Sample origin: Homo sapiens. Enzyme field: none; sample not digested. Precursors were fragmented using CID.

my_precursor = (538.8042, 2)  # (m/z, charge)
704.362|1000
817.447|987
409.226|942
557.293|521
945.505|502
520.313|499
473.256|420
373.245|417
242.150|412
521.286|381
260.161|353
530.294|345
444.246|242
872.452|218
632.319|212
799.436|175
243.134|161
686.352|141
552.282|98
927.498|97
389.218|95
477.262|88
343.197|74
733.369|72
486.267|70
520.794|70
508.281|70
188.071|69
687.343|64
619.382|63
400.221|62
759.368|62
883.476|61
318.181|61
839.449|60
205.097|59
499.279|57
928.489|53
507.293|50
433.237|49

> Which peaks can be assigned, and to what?
y2	260.161
y3	373.245
y4	520.313
y5	619.382
b2	242.150
b5	557.293
b6	704.362
b7	817.447
b8	945.505
y2-NH3	243.134
b6-H2O	686.352
b7-H2O	799.436
b8-H2O	927.498
parent-NH3^2	530.294
internal FIQ	389.218

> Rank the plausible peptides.
QLSEVFIQL (confidence 98%)